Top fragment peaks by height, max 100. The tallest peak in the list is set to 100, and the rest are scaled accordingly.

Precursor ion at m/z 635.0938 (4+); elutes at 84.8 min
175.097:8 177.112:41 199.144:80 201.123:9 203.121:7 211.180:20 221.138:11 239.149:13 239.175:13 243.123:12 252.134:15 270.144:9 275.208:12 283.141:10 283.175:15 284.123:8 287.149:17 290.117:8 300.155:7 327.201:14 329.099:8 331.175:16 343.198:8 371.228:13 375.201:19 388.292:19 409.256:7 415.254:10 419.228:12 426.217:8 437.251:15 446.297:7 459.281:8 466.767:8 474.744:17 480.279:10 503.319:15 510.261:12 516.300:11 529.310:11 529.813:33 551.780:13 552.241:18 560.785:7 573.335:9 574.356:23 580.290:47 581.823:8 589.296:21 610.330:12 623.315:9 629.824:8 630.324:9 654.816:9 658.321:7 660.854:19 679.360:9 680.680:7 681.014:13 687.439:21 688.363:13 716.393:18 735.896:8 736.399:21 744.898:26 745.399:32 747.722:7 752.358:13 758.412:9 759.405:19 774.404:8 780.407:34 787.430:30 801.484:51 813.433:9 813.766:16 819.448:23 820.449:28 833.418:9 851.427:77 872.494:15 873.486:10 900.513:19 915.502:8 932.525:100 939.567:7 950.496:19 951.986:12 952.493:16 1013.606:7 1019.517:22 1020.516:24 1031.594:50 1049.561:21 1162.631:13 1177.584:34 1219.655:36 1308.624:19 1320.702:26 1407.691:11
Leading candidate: VVVTVHGEIDPATGMVMNLADLKK, probability 0.99
Modifications: none
Formula: C111H189N29O34S2
Mass error: +2.7 ppm
Backbone bonds with an ion: 16 of 23
From protein: 6-pyruvoyl tetrahydrobiopterin synthase (PTS, Q03393)
Organism: Homo sapiens
Stretches of unproven order: V3-V5, G7-D10, P11-A12
What each peak is: y2+ 275.21, y3+ 388.29, y4+ 503.32, y5+ 574.36, y6+ 687.44, y7+ 801.48, y8+ 932.53, y8++ 466.77, y9+ 1031.59, y9++ 516.30, y10+ 1162.63, y10++ 581.82, y11+ 1219.66, y11++ 610.33, y12+ 1320.70, y12++ 660.85, y14++ 744.90, y18++ 951.99, y19++ 1020.52, y19+++ 680.68, y22+++ 780.41, y23+++ 813.43, b2+ 199.14, b10+ 1049.56, b14++ 688.36, y8-NH3+ 915.50, y14-H2O++ 735.90, b14-H2O++ 679.36, int PAT-H2O 252.13, int PAT 270.14, int DPA 284.12, int TGM 290.12, int GEI 300.16, int VTVH 437.25, y19+++ isotope 681.01, y14++ isotope 745.40, y23+++ isotope 813.77, y18++ isotope 952.49

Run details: The specimen is from Homo sapiens. The sample: strain: A549; material: cells; treatment: TNF-alpha; extract: FLAG-TNF receptor complex pull-down, in-gel digestion; method: SILAC labelling; fraction: 8. Proteolysis: trypsin. Acquired with HCD fragmentation.